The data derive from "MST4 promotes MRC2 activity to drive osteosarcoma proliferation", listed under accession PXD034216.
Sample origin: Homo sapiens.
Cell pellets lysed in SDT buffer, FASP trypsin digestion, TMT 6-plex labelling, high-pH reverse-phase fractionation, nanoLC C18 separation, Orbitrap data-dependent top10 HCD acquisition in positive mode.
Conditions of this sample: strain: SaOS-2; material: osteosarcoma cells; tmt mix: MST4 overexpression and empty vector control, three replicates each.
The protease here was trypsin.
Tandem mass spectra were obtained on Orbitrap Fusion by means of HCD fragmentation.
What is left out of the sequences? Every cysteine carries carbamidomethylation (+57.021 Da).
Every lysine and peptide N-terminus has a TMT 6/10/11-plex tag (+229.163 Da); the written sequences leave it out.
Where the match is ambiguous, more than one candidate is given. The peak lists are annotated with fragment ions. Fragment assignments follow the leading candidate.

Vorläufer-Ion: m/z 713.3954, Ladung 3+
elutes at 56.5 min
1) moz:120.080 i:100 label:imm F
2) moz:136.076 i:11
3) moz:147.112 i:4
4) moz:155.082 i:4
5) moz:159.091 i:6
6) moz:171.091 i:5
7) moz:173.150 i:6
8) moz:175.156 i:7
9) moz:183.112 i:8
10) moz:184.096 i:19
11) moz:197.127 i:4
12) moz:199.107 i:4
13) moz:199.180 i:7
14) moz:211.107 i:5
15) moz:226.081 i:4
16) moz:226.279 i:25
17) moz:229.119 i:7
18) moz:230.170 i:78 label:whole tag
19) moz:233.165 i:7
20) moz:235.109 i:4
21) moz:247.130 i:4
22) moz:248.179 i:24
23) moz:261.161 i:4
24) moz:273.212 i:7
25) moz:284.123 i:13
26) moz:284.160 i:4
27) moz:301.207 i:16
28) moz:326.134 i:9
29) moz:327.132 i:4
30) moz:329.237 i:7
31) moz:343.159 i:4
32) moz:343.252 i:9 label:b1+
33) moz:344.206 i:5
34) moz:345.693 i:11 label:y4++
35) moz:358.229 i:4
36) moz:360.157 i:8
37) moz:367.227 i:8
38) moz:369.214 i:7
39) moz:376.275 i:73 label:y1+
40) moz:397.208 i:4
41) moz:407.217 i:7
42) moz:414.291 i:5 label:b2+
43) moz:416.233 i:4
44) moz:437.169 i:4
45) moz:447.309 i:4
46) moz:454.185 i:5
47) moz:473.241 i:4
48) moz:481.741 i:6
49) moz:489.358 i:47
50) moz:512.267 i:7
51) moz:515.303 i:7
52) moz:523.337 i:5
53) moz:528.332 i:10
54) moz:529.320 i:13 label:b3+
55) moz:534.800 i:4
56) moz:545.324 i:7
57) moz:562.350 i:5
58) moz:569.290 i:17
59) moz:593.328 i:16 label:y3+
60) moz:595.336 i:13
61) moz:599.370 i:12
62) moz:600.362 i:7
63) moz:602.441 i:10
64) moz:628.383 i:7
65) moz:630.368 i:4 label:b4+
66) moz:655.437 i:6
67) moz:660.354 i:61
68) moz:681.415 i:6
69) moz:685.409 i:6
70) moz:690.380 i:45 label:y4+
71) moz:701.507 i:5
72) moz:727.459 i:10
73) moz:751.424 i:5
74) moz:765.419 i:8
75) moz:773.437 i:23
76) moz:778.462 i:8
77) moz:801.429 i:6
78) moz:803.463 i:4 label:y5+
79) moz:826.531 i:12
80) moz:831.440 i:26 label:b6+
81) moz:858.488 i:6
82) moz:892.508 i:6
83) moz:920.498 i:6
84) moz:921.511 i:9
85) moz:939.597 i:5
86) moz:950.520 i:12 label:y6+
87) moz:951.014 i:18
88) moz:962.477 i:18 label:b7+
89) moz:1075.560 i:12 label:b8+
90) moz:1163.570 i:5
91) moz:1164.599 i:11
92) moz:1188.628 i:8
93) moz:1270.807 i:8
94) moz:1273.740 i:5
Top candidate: IADTSNMLLFIPGCK (confidence 0.99)
Molecular formula: C90[13C]8H162N20[15N]2O26S2; Error: -1.7 ppm; Intensity explained: 38%; Bonds covered: 12 of 14; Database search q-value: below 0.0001; Protein: Sister chromatid cohesion protein DCC1 (DSCC1, Q9BVC3); Order taken from the database: S5-N6, G13-C14